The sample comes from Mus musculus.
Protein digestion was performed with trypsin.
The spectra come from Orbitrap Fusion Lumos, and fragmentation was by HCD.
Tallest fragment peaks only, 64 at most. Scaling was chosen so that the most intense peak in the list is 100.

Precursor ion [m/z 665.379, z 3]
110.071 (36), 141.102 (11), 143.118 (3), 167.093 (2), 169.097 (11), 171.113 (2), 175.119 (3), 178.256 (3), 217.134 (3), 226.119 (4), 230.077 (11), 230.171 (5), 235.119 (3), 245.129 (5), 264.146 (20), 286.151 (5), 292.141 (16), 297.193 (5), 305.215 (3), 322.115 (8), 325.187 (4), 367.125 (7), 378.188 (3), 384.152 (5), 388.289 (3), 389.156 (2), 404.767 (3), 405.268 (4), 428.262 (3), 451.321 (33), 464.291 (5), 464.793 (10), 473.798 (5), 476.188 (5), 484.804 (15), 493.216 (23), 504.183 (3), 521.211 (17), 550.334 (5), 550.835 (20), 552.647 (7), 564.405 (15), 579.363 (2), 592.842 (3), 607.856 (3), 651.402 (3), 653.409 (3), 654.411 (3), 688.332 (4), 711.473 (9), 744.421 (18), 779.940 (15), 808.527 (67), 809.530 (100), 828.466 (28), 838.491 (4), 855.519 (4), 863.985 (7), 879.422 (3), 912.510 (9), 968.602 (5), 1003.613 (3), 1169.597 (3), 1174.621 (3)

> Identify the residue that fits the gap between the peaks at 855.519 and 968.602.
The interval measures 113.083 and matches leucine or isoleucine (L/I), residue mass 113.084.

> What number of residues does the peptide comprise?
Residues: 19.

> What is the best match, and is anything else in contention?
VAPAPAGVFTDIPISNIRR - very high, 99%

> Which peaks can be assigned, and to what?
a2 = 143.118, b2 = 171.113, y1 = 175.119, y7^2 = 428.262, y8^2 = 484.804, y10^2 = 592.842, y13^2 = 744.421, y14^2 = 779.940, y15^2 = 828.466, y7-NH3 = 838.491, y7 = 855.519, y16^2 = 863.985, y17^2 = 912.510, y8 = 968.602